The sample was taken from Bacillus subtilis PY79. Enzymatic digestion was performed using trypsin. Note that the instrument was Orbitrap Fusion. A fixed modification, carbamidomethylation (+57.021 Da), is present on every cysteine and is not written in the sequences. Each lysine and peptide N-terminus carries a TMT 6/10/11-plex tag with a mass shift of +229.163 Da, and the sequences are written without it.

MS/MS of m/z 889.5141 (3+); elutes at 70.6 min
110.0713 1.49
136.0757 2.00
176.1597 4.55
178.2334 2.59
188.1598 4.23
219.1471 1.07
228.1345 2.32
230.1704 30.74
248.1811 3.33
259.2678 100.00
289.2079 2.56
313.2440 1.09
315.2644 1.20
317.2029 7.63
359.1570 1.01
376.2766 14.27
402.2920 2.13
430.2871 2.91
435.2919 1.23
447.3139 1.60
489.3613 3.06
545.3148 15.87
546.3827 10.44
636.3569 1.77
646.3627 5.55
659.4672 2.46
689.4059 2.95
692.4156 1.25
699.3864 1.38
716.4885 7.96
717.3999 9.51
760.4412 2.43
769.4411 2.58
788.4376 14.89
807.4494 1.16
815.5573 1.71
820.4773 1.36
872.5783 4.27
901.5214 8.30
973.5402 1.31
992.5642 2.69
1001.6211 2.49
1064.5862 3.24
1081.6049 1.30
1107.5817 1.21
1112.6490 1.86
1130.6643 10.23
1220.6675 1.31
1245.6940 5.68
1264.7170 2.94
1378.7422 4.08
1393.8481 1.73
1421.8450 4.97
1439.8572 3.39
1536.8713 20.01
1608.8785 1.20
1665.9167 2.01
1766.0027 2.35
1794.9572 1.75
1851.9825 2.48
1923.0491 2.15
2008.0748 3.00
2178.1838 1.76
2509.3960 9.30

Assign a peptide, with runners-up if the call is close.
{"SIDTAAIYKN(+0.98)EEGVGIGIK": 0.99}

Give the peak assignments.
whole tag = 230.1704 | b10 = 1536.8713 | b3 = 545.3148 | b6 = 788.4376 | y1 = 376.2766 | y3 = 546.3827 | y9 = 1130.6643 | b5 = 717.3999 | b7 = 901.5214 | y5 = 716.4885 | b1 = 317.2029 | y10 = 1245.6940 | b4 = 646.3627 | b9 = 1421.8450 | y7 = 872.5783 | b8 = 1064.5862 | y2 = 489.3613 | b15 = 2008.0748 | a5 = 689.4059 | b2 = 430.2871 | a1 = 289.2079 | y8 = 1001.6211 | b13 = 1851.9825 | y4 = 659.4672 | a6 = 760.4412 | y12 = 1766.0027 | internal-GIG = 228.1345 | a2 = 402.2920 | b11 = 1665.9167 | Y immonium = 136.0757 | y9-18 = 1112.6490 | internal-YKN(+0.98) = 636.3569 | b17 = 2178.1838 | b12 = 1794.9572 | a9 = 1393.8481 | y6 = 815.5573 | b5-18 = 699.3864 | internal-DTAA = 359.1570

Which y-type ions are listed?
y1, y2, y3, y4, y5, y6, y7, y8, y9, y10 and y12.

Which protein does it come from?
Glyoxal reductase (yvgN, O32210), residues 47 to 65.

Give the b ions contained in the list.
b1, b2, b3, b4, b5, b6, b7, b8, b9, b10, b11, b12, b13, b15 and b17.